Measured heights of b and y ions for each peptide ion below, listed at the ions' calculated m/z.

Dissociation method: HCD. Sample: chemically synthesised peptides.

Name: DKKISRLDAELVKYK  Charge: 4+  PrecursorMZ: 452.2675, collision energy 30
147.113   50.0 (y1)
244.129   10.0 (b2)
269.173   10.0 (y4++)
310.176   30.0 (y2)
325.715   20.0 (y5++)
386.216   10.0 (b10+++)
438.271   50.0 (y3)
441.254   10.0 (y11+++)
478.949   30.0 (y12+++)
514.298   30.0 (b9++)
521.647   80.0 (y13+++)
537.340   50.0 (y4)
578.820   100.0 (b10++)
635.362   40.0 (b11++)
650.424   10.0 (y5)
661.377   10.0 (y11++)
717.919   10.0 (y12++)

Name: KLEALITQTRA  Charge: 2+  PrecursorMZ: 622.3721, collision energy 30
242.186   40.4 (b2)
246.156   4.3 (y2)
347.204   10.6 (y3)
371.229   27.7 (b3)
442.266   19.2 (b4)
475.262   17.0 (y4)
555.350   27.7 (b5)
576.310   76.6 (y5)
577.848   8.5 (b10++)
668.434   14.9 (b6)
689.394   72.4 (y6)
769.482   2.1 (b7)
802.478   44.7 (y7)
873.515   53.2 (y8)
1002.558   100.0 (y9)
1115.642   31.9 (y10)

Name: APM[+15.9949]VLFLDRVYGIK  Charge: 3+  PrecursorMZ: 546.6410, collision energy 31
147.113   42.9 (y1)
169.097   23.8 (b2)
316.133   9.5 (b3)
317.218   9.5 (y3)
368.229   14.3 (y6++)
415.201   9.5 (b4)
480.282   4.8 (y4)
482.285   9.5 (y8++)
528.285   4.8 (b5)
530.286   4.8 (b9++)
555.819   38.1 (y9++)
612.361   71.5 (y10++)
661.895   100.0 (y11++)
735.413   90.5 (y12++)
783.939   23.8 (y13++)
850.478   4.8 (y7)
963.562   4.8 (y8)
1110.631   9.5 (y9)

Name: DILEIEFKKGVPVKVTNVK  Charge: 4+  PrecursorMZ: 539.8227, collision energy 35
147.113   21.6 (y1)
229.118   40.6 (b2)
246.181   5.4 (y2)
342.202   2.7 (b3)
344.721   5.4 (y6++)
360.224   2.7 (y3)
442.782   45.9 (y8++)
461.272   8.1 (y4)
481.973   2.7 (y13+++)
520.827   2.7 (y10++)
524.987   5.4 (y14+++)
560.340   18.9 (y5)
562.682   35.1 (y15+++)
584.874   10.8 (y11++)
599.689   24.3 (b16+++)
605.696   35.1 (y16+++)
643.391   100.0 (y17+++)
648.922   8.1 (y12++)
688.435   18.9 (y6)
722.456   16.2 (y13++)
786.977   18.9 (y14++)
843.519   21.6 (y15++)
884.556   18.9 (y8)
908.041   5.4 (y16++)
1040.646   5.4 (y10)

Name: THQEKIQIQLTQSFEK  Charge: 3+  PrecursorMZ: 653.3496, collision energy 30
147.113   23.0 (y1)
239.114   100.0 (b2)
276.155   9.0 (y2)
367.172   13.0 (b3)
369.201   3.0 (b6++)
423.224   8.0 (y3)
433.230   11.0 (b7++)
489.772   16.0 (b8++)
490.756   2.0 (y8++)
496.215   9.0 (b4)
510.256   19.0 (y4)
553.801   12.0 (b9++)
610.343   10.0 (b10++)
624.310   7.0 (b5)
638.314   10.0 (y5)
660.867   2.0 (b11++)
724.896   3.0 (b12++)
731.917   9.0 (y12++)
737.394   13.0 (b6)
739.362   54.0 (y6)
768.412   2.0 (b13++)
796.438   9.0 (y13++)
852.446   96.0 (y7)
860.467   32.0 (y14++)
865.453   18.0 (b7)
978.537   6.0 (b8)
980.505   44.0 (y8)
1093.589   28.0 (y9)
1221.647   12.0 (y10)
1334.731   5.0 (y11)

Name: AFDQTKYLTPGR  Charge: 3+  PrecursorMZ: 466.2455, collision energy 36
165.100   11.0 (y3++)
175.119   31.0 (y1)
215.624   2.0 (y4++)
219.113   16.0 (b2)
232.140   11.0 (y2)
272.166   5.0 (y5++)
329.193   100.0 (y3)
334.140   5.0 (b3)
417.745   5.0 (y7++)
430.241   54.0 (y4)
462.198   2.0 (b4)
468.269   3.0 (y8++)
532.298   2.0 (y9++)
543.325   57.0 (y5)
563.246   4.0 (b5)
589.812   8.0 (y10++)
663.346   4.0 (y11++)
691.341   2.0 (b6)
706.388   92.0 (y6)
834.483   24.0 (y7)
854.404   7.0 (b7)
935.531   22.0 (y8)

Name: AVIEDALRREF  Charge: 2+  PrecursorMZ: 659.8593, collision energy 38
166.086   5.0 (y1)
171.113   76.7 (b2)
284.197   16.7 (b3)
396.230   100.0 (y6++)
413.239   3.3 (b4)
451.230   16.7 (y3)
453.743   23.3 (y7++)
512.799   11.7 (b9++)
518.265   5.0 (y8++)
528.266   3.3 (b5)
574.807   16.7 (y9++)
577.320   10.0 (b10++)
599.304   1.7 (b6)
624.341   6.7 (y10++)
791.452   8.3 (y6)
868.489   3.3 (b8)
906.479   5.0 (y7)
1035.522   5.0 (y8)
1148.606   3.3 (y9)